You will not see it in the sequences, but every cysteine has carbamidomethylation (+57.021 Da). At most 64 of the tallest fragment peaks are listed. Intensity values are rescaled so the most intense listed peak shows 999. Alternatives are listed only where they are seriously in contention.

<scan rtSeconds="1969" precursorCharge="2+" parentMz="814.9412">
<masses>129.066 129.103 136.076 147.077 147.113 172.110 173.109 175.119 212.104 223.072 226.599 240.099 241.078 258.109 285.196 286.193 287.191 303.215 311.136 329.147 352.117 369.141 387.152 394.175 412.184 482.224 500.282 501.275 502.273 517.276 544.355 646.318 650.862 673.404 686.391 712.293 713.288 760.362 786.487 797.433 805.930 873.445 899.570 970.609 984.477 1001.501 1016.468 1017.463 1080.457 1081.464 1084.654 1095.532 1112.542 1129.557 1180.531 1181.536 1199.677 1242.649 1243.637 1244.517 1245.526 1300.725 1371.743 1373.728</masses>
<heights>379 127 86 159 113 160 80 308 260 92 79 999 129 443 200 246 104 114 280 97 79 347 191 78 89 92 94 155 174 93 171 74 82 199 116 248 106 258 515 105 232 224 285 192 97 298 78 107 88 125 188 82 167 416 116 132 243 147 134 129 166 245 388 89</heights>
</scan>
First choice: EQATDNAILEQIRK (secure, 99%)
Modified residues: none; Chemical formula: C68H117N21O25; Calculated mass: 1627.8529 Da; Precursor mass error: +9.1 ppm; Share of listed intensity explained: 43%; Cleavages seen: 11 of 13; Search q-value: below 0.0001; Measured neutral mass: 1627.868 Da
Matched peaks: 129.10 is y1-H2O+, 147.11 is y1+, 240.10 is b2-H2O+, 258.11 is b2+, 286.19 is y2-NH3+, 303.22 is y2+, 311.14 is b3-H2O+, 329.15 is b3+, 412.18 is b4-H2O+, 544.36 is y4+, 650.86 is y11++, 673.40 is y5+, 686.39 is y12++, 712.29 is b7-H2O+, 786.49 is y6+, 805.93 is precursor-H2O++, 899.57 is y7+, 970.61 is y8+, 1084.65 is y9+, 1199.68 is y10+, 1300.73 is y11+

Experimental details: Species: Arabidopsis thaliana. The sample: strain: Col-0; genotype: wild type; treatment: 15N metabolic labelling. Proteolysis: trypsin. The measurements used Orbitrap Exploris 240 as the mass spectrometer and HCD for fragmentation.